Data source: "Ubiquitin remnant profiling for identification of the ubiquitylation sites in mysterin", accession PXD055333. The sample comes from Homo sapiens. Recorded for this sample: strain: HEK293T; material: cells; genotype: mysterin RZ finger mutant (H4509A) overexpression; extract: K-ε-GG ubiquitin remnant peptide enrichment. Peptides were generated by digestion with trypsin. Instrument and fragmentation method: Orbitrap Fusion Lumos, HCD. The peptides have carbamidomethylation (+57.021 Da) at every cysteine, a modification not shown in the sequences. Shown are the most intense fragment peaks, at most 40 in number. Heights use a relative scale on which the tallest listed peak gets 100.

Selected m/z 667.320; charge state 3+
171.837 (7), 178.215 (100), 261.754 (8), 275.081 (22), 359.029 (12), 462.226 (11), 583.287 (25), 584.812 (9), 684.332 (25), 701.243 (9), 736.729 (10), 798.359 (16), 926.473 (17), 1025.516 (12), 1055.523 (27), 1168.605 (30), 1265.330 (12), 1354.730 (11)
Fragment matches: [(583.287, "y5"), (684.332, "y6 +T"), (926.473, "y7 +K[GG]"), (1055.523, "y8 +E"), (1168.605, "y9 +L"), (584.812, "y9^2+"), (275.081, "b2 +NC"), (701.243, "b6-18")]
Peptide matches:
* NCLEDSILEK[GG]TSAYSR, probability 0.90
PTMs: a diglycine remnant of ubiquitin on K10
Calculated mass: 1998.9317 Da
Protein: E3 ubiquitin-protein ligase RNF213 (RNF213, Q63HN8)
Organism: Homo sapiens
Peptide ends: one end was not made by the enzyme
Stretches of unproven order: N1-C2, L3-I7, S12-R16